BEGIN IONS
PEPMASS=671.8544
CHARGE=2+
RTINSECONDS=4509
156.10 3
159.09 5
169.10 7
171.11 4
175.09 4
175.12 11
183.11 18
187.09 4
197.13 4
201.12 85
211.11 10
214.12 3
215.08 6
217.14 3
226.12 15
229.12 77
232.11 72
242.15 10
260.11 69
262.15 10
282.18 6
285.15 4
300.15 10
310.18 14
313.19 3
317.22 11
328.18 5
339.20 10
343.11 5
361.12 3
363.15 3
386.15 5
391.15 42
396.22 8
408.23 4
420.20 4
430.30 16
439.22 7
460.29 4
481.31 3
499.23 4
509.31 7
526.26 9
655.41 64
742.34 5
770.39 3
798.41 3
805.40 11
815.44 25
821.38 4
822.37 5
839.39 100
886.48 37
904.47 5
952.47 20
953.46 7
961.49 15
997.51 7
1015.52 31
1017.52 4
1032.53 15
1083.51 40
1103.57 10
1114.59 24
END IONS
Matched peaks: 317.22 y3, 430.30 y4, 655.41 y6, 815.44 y7, 408.23 y7^2, 886.48 y8, 1015.52 y9, 1114.59 y10, 229.12 b2, 328.18 b3, 1083.51 b10, 798.41 y7-NH3, 997.51 y9-H2O, 211.11 b2-H2O, 310.18 b3-H2O, 439.22 b4-H2O, 201.12 a2, 171.11 internal LG, 226.12 internal PQ, 242.15 internal QL, 300.15 internal VEA, 339.20 internal PQL, 343.11 internal EAC[Carbamidomethyl]-H2O, 361.12 internal EAC[Carbamidomethyl], 386.15 internal C[Carbamidomethyl]PQ, 396.22 internal PQLG, 499.23 internal C[Carbamidomethyl]PQL, 509.31 internal PQLGI
Assignment: EVVEAC[Carbamidomethyl]PQLGIK
Match confidence: 0.99
Modified residues: carbamidomethylation on C6
Theoretical neutral mass: 1341.6962 Da
Bonds covered: 8 of 11
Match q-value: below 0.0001
Protein match: Isoprenyl transferase (uppS, Q5LSV1)
Protein positions: 47-58

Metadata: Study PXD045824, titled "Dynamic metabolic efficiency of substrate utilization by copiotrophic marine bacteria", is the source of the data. The study covers Alteromonas macleodii and Ruegeria pomeroyi DSS-3. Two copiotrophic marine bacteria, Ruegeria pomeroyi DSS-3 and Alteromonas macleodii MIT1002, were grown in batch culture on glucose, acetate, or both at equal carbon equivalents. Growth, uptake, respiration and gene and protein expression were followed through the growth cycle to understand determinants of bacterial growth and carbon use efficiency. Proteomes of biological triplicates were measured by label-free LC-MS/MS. Conditions of this sample: strain: DSS-3; material: cells; medium: acetate. The peptides result from digestion with trypsin. Analysis was carried out on Orbitrap Fusion.